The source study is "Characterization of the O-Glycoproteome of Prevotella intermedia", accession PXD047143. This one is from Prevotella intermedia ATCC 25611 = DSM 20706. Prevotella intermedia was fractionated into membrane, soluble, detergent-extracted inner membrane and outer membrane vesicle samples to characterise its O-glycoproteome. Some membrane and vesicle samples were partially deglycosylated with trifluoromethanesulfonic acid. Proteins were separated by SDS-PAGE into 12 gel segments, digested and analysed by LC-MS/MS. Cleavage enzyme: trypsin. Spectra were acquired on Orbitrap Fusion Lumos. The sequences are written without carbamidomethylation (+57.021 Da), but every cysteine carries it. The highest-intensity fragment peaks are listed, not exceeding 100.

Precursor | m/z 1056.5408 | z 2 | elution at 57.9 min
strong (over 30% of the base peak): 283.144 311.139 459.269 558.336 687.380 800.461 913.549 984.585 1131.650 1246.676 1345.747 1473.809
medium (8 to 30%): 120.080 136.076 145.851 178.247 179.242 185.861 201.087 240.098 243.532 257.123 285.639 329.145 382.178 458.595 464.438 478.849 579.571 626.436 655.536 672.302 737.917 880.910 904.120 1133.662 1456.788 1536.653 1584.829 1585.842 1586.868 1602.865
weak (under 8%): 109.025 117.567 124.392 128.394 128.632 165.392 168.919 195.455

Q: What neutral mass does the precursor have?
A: With 1.00728 as the proton mass, (m/z − 1.00728) × 2 = 2111.067 Da.

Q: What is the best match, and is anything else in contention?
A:
* YFAEQQVDFAIIEVGLGGR: 0.99

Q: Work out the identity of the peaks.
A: y12 at 1246.676, y11 at 1131.650, y13 at 1345.747, b2 at 311.139, a2 at 283.144, y14 at 1473.809, y10 at 984.585, y5 at 459.269, y8 at 800.461, y9 at 913.549, y7 at 687.380, y6 at 558.336, b3 at 382.178, immonium Y at 136.076, immonium F at 120.080, AE internal at 201.087, AEQ internal at 329.145, y14-NH3 at 1456.788, QQ internal at 257.123, y15-NH3 isotope at 1585.842, y15-NH3 at 1584.829

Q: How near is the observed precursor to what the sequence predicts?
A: The calculated m/z comes out at 1056.5417, for an error of -0.8 ppm.

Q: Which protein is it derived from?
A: Dihydrofolate synthase/folylpolyglutamate synthase (CTM46_06350, A0A2D3LKF0), residues 131 to 149; it is shared, with other genes numbering 11.

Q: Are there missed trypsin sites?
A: No missed cleavages.

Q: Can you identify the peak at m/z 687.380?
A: Peak m/z 687.380 -> y7: the last 7 residues (EVGLGGR), charge 1+.